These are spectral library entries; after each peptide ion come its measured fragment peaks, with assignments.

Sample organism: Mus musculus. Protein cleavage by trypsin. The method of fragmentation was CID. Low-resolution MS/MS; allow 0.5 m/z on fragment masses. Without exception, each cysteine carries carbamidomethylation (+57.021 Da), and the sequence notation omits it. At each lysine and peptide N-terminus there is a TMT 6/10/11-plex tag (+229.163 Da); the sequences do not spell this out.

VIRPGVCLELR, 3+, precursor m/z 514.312
175.09|2% = y1;
288.12|30% = y2;
289.13|5%;
299.76|3%;
376.07|2%;
377.10|2%;
401.21|3%;
469.04|2%;
470.00|2%;
472.36|3% = y8²⁺;
477.04|4%;
479.22|6%;
479.99|12%;
484.07|3%;
486.15|3%;
488.30|3%;
493.30|5%;
494.93|2%;
497.48|25% = b7-H2O²⁺;
498.42|2%;
499.84|3%;
500.91|2%;
505.61|5%;
507.12|2%;
508.50|12% = p-H2O³⁺;
509.89|3%;
563.25|2%;
581.10|2%;
598.38|2% = b3;
613.54|9%;
626.68|3%;
627.54|100% = b9²⁺;
656.82|3%;
683.59|6%;
684.36|7%;
690.06|3%;
691.25|2%;
692.40|6%;
693.36|9%;
694.52|3%
Chance of being right: 90%

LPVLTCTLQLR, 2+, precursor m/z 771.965
230.24|9%;
315.32|12% = a1 or y5²⁺;
343.20|31% = b1;
539.25|5% = b3;
555.25|2%;
600.72|6% = y10²⁺;
652.27|6% = b4;
704.11|2%;
722.56|3%;
723.20|2%;
736.85|13%;
740.47|3%;
742.09|3%;
743.06|3%;
745.56|22%;
749.84|8%;
751.48|8%;
753.16|3% = b5;
754.25|8%;
756.49|5%;
758.07|2%;
759.23|6%;
760.40|2%;
763.00|11% = p-H2O²⁺;
765.54|2%;
788.70|2%;
790.21|4% = y6;
891.40|10% = y7;
1004.46|8% = y8;
1080.19|2%;
1127.56|2% = b8;
1200.46|100% = y10;
1201.62|24% = y10 13C;
1255.36|2% = b9;
1313.47|3%;
1368.62|2% = b10;
1385.50|3%;
1386.53|2%;
1387.44|3%;
1388.43|3%
Chance of being right: 99%

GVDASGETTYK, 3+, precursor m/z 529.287
371.11|5%;
373.06|4%;
376.17|18% = y1;
377.14|5% = y1 13C;
379.02|22%;
379.84|62%;
380.75|3%;
457.28|5%;
473.75|7% = b8²⁺;
486.05|6%;
487.15|6%;
493.47|15%;
494.29|21%;
502.85|7%;
508.16|4%;
512.85|6%;
514.83|65%;
515.73|22%;
517.42|37%;
520.44|8%;
523.33|100% = p-H2O³⁺;
539.19|20% = y2;
540.18|8% = y2 13C;
550.62|9%;
597.02|31% = b10-H2O²⁺;
599.07|6%;
600.12|9%;
601.21|3%;
605.49|6%;
606.15|7%;
607.07|9%;
657.47|6%;
670.08|3%;
714.89|5%;
729.23|5%;
730.19|3%;
827.16|4%;
828.14|12%;
829.19|11%;
830.21|3%
Chance of being right: 95%